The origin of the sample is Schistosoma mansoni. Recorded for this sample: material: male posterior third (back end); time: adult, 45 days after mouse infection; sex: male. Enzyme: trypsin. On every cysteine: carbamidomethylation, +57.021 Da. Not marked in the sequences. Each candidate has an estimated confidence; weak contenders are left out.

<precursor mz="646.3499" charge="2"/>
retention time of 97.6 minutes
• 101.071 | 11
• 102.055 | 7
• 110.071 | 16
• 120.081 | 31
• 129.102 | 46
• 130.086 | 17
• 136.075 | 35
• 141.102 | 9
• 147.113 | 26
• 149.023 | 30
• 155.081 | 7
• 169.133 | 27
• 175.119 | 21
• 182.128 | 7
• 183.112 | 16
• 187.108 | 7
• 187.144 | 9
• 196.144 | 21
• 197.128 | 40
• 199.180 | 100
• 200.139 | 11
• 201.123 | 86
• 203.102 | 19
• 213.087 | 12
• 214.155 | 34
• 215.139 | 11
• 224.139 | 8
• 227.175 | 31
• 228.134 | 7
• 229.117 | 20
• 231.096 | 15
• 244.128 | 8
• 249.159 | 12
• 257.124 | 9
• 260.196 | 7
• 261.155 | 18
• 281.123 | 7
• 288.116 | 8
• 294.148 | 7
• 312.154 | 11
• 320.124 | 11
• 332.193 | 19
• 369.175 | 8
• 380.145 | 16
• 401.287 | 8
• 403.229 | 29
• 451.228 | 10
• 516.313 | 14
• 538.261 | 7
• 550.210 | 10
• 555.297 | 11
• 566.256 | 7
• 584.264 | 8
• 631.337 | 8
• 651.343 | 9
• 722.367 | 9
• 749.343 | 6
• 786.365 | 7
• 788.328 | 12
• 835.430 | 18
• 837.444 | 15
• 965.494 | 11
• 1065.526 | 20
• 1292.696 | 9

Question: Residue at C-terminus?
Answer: Lysine, symbol K.

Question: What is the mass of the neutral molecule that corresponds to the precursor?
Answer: Take the m/z, subtract 1.00728, multiply what remains by 2, and you get 1290.685 Da.

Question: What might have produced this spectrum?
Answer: LITEGFDIAANK
How sure: 0.99

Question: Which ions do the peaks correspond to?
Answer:
imm(E)	102.055
imm(F)	120.081
y1-H2O	129.102
y1-NH3	130.086
y1	147.113
a2	199.180
b2	227.175
y2-NH3	244.128
internal AAN	257.124
y2	261.155
internal TEG	288.116
internal GFD	320.124
y3	332.193
y4	403.229
y5	516.313
y6	631.337
y8	835.430
y10	1065.526

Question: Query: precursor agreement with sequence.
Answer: Theory gives m/z 646.3483; the error is then +2.5 ppm.

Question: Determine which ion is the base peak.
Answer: m/z 199.180 is a2: the first 2 residues (LI), charge 1+, minus CO.

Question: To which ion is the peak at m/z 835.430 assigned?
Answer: m/z: 835.430 | Ion: y8 | Description: the last 8 residues (GFDIAANK), charge 1+

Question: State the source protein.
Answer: Putative chaperonin containing t-complex protein 1, zeta subunit, tcpz (G4V5L4), residues 118 to 129.